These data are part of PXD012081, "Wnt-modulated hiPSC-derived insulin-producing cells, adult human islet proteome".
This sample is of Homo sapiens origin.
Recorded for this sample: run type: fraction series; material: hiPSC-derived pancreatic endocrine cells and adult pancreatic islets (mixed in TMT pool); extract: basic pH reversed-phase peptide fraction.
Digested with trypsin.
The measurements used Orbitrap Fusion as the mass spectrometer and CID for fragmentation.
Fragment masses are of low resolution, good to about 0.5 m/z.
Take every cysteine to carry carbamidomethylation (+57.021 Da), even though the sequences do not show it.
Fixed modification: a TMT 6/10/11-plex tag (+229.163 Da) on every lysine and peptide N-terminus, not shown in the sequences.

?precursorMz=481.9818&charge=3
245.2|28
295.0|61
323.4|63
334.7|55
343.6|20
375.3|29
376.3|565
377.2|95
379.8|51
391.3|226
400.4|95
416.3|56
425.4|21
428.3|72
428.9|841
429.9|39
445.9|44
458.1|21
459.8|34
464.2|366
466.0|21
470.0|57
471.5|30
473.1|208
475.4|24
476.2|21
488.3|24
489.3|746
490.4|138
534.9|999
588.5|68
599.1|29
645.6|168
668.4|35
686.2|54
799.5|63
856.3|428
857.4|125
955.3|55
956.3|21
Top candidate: LGQASLGVIK
Posterior probability: 0.99
Alternatives: -
PTMs: only the fixed ones
Theoretical neutral mass: 1442.9226 Da
Error: +0.6 ppm
Matched intensity: 70%
Backbone bonds with an ion: 5 of 9
Residues the ladder does not order: L1-S5
Ion assignments:
| m/z | ion |
|---|---|
| 376.3 | y1 |
| 489.3 | y2 |
| 245.2 | y2++ |
| 588.5 | y3 |
| 645.6 | y4 |
| 323.4 | y4++ |
| 379.8 | y5++ |
| 686.2 | b5 |
| 799.5 | b6 |
| 428.9 | b7++ |
| 534.9 | b9++ |
| 471.5 | y2-H2O |
| 334.7 | b5-H2O++ |
| 391.3 | b6-H2O++ |
| 400.4 | b6++ or b2 |
| 377.2 | y1 isotope |
| 490.4 | y2 isotope |